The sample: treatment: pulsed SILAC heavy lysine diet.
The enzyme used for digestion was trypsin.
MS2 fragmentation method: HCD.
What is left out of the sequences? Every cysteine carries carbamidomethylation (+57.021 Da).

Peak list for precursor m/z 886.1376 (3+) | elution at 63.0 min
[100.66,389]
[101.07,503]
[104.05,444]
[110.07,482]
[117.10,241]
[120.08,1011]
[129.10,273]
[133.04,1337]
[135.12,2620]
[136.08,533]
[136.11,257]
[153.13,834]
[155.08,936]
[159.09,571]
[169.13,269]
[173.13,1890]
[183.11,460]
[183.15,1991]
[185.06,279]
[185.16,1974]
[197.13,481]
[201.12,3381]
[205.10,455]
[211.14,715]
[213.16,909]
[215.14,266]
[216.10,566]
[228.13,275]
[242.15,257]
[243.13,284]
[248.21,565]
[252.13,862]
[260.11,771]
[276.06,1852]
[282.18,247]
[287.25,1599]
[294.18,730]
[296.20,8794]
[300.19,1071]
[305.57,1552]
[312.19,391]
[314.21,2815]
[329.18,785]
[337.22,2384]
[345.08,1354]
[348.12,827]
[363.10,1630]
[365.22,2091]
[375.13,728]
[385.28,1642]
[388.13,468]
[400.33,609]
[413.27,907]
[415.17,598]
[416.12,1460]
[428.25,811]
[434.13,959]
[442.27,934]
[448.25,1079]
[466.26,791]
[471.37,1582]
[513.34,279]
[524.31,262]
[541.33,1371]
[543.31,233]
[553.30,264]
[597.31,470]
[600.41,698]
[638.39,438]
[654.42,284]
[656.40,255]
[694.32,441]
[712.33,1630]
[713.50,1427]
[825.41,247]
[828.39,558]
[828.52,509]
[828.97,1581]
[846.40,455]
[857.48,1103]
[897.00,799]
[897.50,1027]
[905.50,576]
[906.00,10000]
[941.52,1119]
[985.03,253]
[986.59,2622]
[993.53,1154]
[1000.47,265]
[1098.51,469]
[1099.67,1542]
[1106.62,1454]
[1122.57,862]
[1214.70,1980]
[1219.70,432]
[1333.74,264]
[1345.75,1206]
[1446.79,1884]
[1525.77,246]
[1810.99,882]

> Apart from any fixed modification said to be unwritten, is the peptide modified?
Yes, it bears a heavy SILAC label on K24 and a heavy SILAC label on K25.

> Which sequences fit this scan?
LSLVCDSAPGPITMDLTGDLEALK[+6.0201]K[+6.0201]
Certainty: 0.99
Alternatives: none in contention

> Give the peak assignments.
153.13 -> y1, 287.25 -> y2, 400.33 -> y3, 471.37 -> y4, 600.41 -> y5, 713.50 -> y6, 828.52 -> y7, 986.59 -> y9, 1099.67 -> y10, 1214.70 -> y11, 1345.75 -> y12, 1446.79 -> y13, 828.97 -> y15(2+), 857.48 -> y16(2+), 1810.99 -> y17, 906.00 -> y17(2+), 941.52 -> y18(2+), 985.03 -> y19(2+), 1122.57 -> y21(2+), 201.12 -> b2, 314.21 -> b3, 413.27 -> b4, 846.40 -> b8, 1000.47 -> b10, 135.12 -> y1-H2O, 136.11 -> y1-NH3, 541.33 -> y10-H2O(2+), 897.00 -> y17-H2O(2+), 183.11 -> b2-H2O, 296.20 -> b3-H2O, 828.39 -> b8-H2O, 173.13 -> a2, 385.28 -> a4, 155.08 -> internal PG, 183.15 -> internal PI-CO, 185.16 -> internal LV-CO, 197.13 -> internal IT-H2O, 211.14 -> internal PI, 213.16 -> internal LV, 215.14 -> internal IT, 243.13 -> internal LE, 248.21 -> internal LK[+6.0201], 252.13 -> internal PGP, 260.11 -> internal VC, 276.06 -> internal CD, 282.18 -> internal SLV-H2O, 294.18 -> internal PIT-H2O, 300.19 -> internal SLV, 312.19 -> internal PIT, 345.08 -> internal CDS-H2O, 348.12 -> internal TMD, 363.10 -> internal CDS, 365.22 -> internal PGPI, 375.13 -> internal VCD, 434.13 -> internal CDSA, 466.26 -> internal PGPIT, 597.31 -> internal PGPITM, 104.05 -> immonium M, 133.04 -> immonium C(cam), 897.50 -> y17-H2O(2+) isotope

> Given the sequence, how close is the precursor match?
We calculate m/z 886.1373, so the error is +0.3 ppm.

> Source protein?
Rho GDP-dissociation inhibitor 2 (Arhgdib, Q61599), residues 71 to 95.

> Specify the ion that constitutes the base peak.
Ion: y17(2+). m/z: 906.00. Corresponds to the last 17 residues (PGPITMDLTGDLEALKK), charge 2+.